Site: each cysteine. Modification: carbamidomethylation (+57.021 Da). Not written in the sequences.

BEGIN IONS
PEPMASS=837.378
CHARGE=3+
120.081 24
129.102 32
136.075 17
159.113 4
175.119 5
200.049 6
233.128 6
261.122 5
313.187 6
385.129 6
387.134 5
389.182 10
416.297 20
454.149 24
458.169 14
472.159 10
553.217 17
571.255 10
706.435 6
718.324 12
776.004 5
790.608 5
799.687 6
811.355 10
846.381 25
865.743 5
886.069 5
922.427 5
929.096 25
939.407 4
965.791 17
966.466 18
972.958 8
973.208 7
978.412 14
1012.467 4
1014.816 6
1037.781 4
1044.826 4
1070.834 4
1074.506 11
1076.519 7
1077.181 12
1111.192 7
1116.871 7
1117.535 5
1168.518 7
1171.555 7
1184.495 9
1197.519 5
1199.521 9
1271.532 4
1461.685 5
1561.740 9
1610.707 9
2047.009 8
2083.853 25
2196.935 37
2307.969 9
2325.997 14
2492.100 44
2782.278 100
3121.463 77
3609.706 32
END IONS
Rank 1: none found
Measured neutral mass: 2509.112 Da

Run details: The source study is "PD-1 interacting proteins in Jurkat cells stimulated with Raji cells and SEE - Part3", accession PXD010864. Material from Homo sapiens was analysed. Sample details: strain: Jurkat T cells with Raji B cells; material: cell lysate; extract: Strep-Tactin affinity purification of PD-1 complexes. Proteins were subjected to digestion with trypsin. Acquisition was done on Orbitrap Fusion Lumos. Fragment m/z values are singly charged equivalents where a charge could be assigned, and as recorded otherwise.